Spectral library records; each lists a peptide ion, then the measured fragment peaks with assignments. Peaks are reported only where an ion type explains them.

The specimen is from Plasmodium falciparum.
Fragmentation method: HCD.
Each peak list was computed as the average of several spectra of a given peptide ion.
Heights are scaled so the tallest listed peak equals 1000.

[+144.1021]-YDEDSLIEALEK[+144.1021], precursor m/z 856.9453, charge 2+
(136.08; 164) = immonium Y
(145.11; 247) = intact tag
(274.19; 44) = y1-NH3
(291.21; 1000) = y1
(308.17; 46) = b1
(402.25; 383) = y2-H2O
(420.26; 377) = y2
(423.20; 329) = b2
(514.81; 38) = y8-H2O^2
(524.25; 75) = a3
(533.34; 361) = y3
(552.24; 207) = b3
(604.38; 491) = y4
(667.27; 615) = b4
(715.41; 105) = y5-H2O
(733.42; 324) = y5
(736.29; 167) = b5-H2O
(754.30; 266) = b5
(839.38; 92) = a6
(846.50; 216) = y6
(847.94; 65) = p-H2O^2
(849.37; 243) = b6-H2O
(867.39; 173) = b6
(959.59; 52) = y7
(980.47; 74) = b7
(1046.62; 81) = y8
How sure: 99%

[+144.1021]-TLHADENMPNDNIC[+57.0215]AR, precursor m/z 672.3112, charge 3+
(110.07; 474) = immonium H
(133.04; 52) = immonium C(cam)
(145.11; 406) = intact tag
(175.12; 250) = y1
(212.10; 125) = internal-PN
(244.09; 78) = internal-EN
(245.08; 46) = internal-DE
(246.16; 191) = b1
(248.65; 233) = b3^2
(284.17; 89) = b4^2
(327.13; 108) = internal-PND
(341.69; 840) = b5^2
(359.12; 60) = internal-DEN
(359.24; 130) = b2
(389.16; 63) = y3-NH3
(406.19; 108) = y3
(406.21; 337) = b6^2
(441.17; 60) = internal-PNDN
(454.23; 104) = b7-H2O^2
(454.72; 149) = b7-NH3^2
(463.23; 826) = b7^2
(468.31; 175) = a3
(471.71; 101) = y8-NH3^2
(480.22; 188) = y8^2
(496.30; 275) = b3
(519.27; 109) = y4
(528.75; 73) = b8^2
(554.26; 56) = internal-PNDNI
(567.34; 126) = b4
(633.32; 352) = y5
(664.36; 91) = b5-H2O
(682.37; 214) = b5
(748.34; 212) = y6
(811.41; 101) = b6
(862.39; 329) = y7
(925.46; 348) = b7
(942.41; 143) = y8-NH3
(959.44; 1000) = y8
(1056.50; 82) = b8
How sure: 99%

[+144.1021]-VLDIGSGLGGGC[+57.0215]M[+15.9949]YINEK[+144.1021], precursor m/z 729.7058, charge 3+
(133.04; 148) = immonium C(cam)
(136.08; 351) = immonium Y
(143.12; 52) = internal-IG-CO
(145.11; 338) = intact tag
(171.11; 38) = internal-IG
(172.07; 35) = internal-GGG
(201.12; 38) = internal-LD-CO
(216.18; 75) = a1
(226.08; 35) = internal-NE-H2O
(228.13; 66) = internal-IN
(229.12; 34) = internal-LD
(244.09; 43) = internal-NE
(244.18; 146) = b1
(275.08; 48) = internal-GGC[+57.0215]
(283.11; 73) = internal-M[+15.9949]Y-CO
(291.21; 955) = y1
(308.07; 54) = internal-C[+57.0215]M[+15.9949]
(311.11; 37) = internal-M[+15.9949]Y
(357.26; 112) = b2
(420.26; 279) = y2
(472.29; 1000) = b3
(517.27; 135) = y3-NH3
(534.30; 865) = y3
(557.38; 49) = a4
(585.37; 339) = b4
(642.40; 181) = b5
(647.39; 431) = y4
(711.42; 88) = b6-H2O
(768.44; 213) = b7-H2O
(786.45; 381) = b7
(810.45; 303) = y5
(871.54; 46) = a8
(893.49; 88) = y6-CH4SO
(899.53; 129) = b8
(956.56; 69) = b9
(1013.58; 36) = b10
(1070.60; 50) = b11
How sure: 99%

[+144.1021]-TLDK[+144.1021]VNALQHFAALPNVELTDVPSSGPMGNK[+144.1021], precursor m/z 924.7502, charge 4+
(110.07; 49) = immonium H
(145.11; 54) = intact tag
(184.11; 47) = internal-PN-CO
(197.13; 68) = internal-VP
(212.10; 345) = internal-PN
(291.21; 170) = y1
(311.17; 146) = internal-PNV
(388.23; 74) = y2-NH3
(405.26; 118) = y2
(440.21; 145) = internal-PNVE
(462.28; 463) = y3
(474.27; 189) = b3
(509.76; 609) = y9^2
(515.81; 73) = b7^2
(519.30; 87) = b11^3
(542.98; 236) = b12^3
(553.30; 94) = internal-PNVEL
(559.29; 54) = y10^2
(566.66; 478) = b13^3
(572.35; 76) = b8^2
(593.32; 122) = y4
(604.35; 122) = b14^3
(636.38; 245) = b9^2
(674.72; 196) = b16^3
(690.37; 398) = y5
(704.91; 236) = b10^2
(707.74; 112) = b17^3
(746.46; 47) = b4
(747.39; 350) = y6
(750.75; 64) = b18^3
(778.45; 219) = b11^2
(813.96; 430) = b12^2
(834.43; 274) = y7
(840.97; 49) = b13-NH3^2
(845.54; 51) = b5
(849.48; 948) = b13^2
(906.02; 760) = b14^2
(921.46; 182) = y8
(1000.50; 53) = y9-H2O
(1001.49; 79) = y9-NH3
(1011.57; 253) = b16^2
(1018.51; 1000) = y9
(1061.11; 60) = b17^2
(1271.76; 43) = b9
How sure: 99%

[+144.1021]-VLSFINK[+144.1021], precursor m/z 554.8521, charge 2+
(145.11; 475) = intact tag
(216.18; 76) = a1
(244.18; 118) = b1
(291.22; 857) = y1
(357.26; 86) = b2
(388.23; 381) = y2-NH3
(405.26; 985) = y2
(416.30; 54) = a3
(426.28; 444) = b3-H2O
(444.30; 143) = b3
(501.32; 53) = y3-NH3
(518.34; 854) = y3
(545.85; 167) = p-H2O^2
(546.34; 224) = p-NH3^2
(563.37; 128) = a4
(573.35; 411) = b4-H2O
(591.37; 96) = b4
(665.41; 566) = y4
(704.45; 120) = b5
(734.44; 74) = y5-H2O
(735.42; 79) = y5-NH3
(752.44; 985) = y5
(818.49; 55) = b6
(847.52; 55) = y6-H2O
(848.51; 91) = y6-NH3
(865.53; 1000) = y6
How sure: 99%